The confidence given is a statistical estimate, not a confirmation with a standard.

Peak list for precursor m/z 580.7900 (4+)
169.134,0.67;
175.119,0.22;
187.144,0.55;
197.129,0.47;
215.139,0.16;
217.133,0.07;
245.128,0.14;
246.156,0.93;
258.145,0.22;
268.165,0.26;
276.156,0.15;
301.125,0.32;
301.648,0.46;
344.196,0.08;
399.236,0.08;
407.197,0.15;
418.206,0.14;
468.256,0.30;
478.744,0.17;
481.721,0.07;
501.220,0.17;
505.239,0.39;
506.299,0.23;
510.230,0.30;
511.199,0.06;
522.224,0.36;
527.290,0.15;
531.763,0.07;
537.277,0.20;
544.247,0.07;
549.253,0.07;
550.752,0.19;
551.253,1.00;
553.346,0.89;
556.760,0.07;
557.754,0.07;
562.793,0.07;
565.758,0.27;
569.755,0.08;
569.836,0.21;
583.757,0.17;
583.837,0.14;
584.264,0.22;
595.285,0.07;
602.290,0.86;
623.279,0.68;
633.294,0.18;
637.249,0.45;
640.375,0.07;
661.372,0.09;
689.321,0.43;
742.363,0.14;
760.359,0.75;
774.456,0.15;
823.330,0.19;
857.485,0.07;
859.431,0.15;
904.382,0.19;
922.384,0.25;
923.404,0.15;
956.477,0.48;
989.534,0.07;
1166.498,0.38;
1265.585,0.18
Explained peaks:
ion	m/z
internal-VP-CO	169.134
y1+	175.119
internal-VP	197.129
internal-PF-CO	217.133
internal-PF	245.128
y2+	246.156
internal-VAS	258.145
internal-PVA	268.165
y6++	301.648
internal-PFV	344.196
y4+	418.206
y10++	478.744
b9-H2O++	501.220
y5+	505.239
b9++	510.230
b10++	583.757
a5+	595.285
y6+	602.290
b5+	623.279
b11++	633.294
y7+	689.321
y8+	760.359
y9+	859.431
b8-H2O+	904.382
b8+	922.384
y10+	956.477
b10+	1166.498
b11+	1265.585
Possible peptides: {"NEEHIPDSPFVVPVASPSGDAR": 0.90}
Modified residues: none
Formula: C101H154N28O35
Share of listed intensity explained: 56%
Bond coverage: 14 of 21
Taxon: Homo sapiens
Neutral mass: 2319.131 Da
Order not fixed by the main ion series: N1-I5, P6-S8, G19-D20

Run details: This sample is of Homo sapiens origin. Ion dissociation was performed by HCD.